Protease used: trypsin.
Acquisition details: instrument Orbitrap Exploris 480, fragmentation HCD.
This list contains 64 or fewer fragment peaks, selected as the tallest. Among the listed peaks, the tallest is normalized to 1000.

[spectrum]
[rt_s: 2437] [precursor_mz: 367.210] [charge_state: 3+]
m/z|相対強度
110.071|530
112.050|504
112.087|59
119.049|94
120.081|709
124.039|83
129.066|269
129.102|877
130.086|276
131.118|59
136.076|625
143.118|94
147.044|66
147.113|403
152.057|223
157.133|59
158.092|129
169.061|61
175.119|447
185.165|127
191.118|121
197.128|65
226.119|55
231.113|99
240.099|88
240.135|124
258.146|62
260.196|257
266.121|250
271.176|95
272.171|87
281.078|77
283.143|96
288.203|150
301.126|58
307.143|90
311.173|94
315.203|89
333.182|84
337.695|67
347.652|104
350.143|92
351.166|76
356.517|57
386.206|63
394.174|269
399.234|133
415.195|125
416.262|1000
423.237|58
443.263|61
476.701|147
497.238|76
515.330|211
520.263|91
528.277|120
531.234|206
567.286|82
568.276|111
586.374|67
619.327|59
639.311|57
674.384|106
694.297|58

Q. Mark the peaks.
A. 416.262 y4, 120.081 b2-H2O^2, 175.119 y1, 515.330 y5, 288.203 y2, 399.234 y4-NH3, 158.092 y1-NH3, 240.135 b2-NH3, 568.276 b5-NH3, 271.176 y2-NH3, 567.286 b5-H2O, 497.238 b4-NH3, 386.206 b3, 112.087 imm. R-NH3

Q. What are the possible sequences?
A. QKEQAVGAIR
Estimated confidence: 0.99
Runners-up: none close

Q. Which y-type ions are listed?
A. y1, y2, y4 and y5.

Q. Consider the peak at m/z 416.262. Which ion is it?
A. Ion y4 is the peak at m/z 416.262: the last 4 residues (GAIR), charge 1+.